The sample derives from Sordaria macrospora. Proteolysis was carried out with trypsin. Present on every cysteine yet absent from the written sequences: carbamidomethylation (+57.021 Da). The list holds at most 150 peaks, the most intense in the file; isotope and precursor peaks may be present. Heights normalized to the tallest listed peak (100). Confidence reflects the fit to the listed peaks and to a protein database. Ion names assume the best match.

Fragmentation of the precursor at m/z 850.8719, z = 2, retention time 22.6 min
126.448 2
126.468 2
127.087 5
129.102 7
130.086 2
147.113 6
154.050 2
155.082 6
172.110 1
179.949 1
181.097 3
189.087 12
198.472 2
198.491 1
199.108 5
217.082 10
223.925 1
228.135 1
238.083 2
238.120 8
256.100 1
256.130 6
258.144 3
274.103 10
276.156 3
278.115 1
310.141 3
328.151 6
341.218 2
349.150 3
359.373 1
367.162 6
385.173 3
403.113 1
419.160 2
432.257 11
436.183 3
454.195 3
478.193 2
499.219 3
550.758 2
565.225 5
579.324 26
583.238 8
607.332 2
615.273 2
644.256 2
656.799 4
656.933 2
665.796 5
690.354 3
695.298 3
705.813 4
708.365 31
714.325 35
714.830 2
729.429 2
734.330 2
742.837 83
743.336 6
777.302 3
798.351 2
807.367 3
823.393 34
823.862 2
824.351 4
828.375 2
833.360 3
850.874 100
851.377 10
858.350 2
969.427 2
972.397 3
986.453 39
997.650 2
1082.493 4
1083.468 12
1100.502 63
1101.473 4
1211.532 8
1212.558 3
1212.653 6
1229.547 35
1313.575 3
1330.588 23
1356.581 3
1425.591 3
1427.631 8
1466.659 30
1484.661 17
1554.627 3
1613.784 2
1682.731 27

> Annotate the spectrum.
850.874 is parent++, 742.837 is y(12)++, 1100.502 is y(8), 986.453 is y(7), 1229.547 is y(9), 714.325 is y(11)++, 823.393 is y(6), 708.365 is y(5), 1466.659 is y(12)-H2O, 579.324 is y(4), 1330.588 is y(10), 1484.661 is y(12), 1083.468 is y(8)-NH3, 189.087 is a(2), 432.257 is y(3), 851.377 is parent++ isotope, 217.082 is b(2), 274.103 is b(3), 1211.532 is y(9)-H2O, 583.238 is b(6)-H2O, 238.120 is internal-GPT-H2O, 1427.631 is y(11), 129.102 is y(1)-H2O, 256.130 is internal-GPT, 155.082 is internal-GP, 147.113 is y(1), 328.151 is internal-PTE, 743.336 is y(12)++ isotope, 127.087 is internal-GP-CO, 199.108 is internal-PT, 665.796 is y(10)++, 1082.493 is y(8)-H2O, 656.799 is y(10)-H2O++, 705.813 is y(11)-NH3++, 1313.575 is y(10)-NH3, 1425.591 is b(12), 181.097 is internal-PT-H2O, 454.195 is b(5)-H2O, 276.156 is y(2), 690.354 is y(5)-H2O, 807.367 is y(13)++, 1554.627 is b(13), 385.173 is internal-EGPT, 258.144 is y(2)-H2O, 310.141 is internal-PTE-H2O, 615.273 is y(9)++, 969.427 is y(7)-NH3, 798.351 is y(13)-H2O++, 714.830 is y(11)++ isotope, 130.086 is y(1)-NH3, 734.330 is y(12)-NH3++, 550.758 is y(8)++, 278.115 is internal-NY

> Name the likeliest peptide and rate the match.
SEGPTENYDEFREK [high, 99%]

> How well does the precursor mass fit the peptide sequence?
Error -1.9 ppm vs. calculated m/z 850.8736.

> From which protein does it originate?
Cofilin (SMACR_12757, A0A8S9A0L3), residues 25 to 38.

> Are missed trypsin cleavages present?
Count: 1. Location: after R12.

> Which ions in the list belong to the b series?
b2, b3, b12 and b13.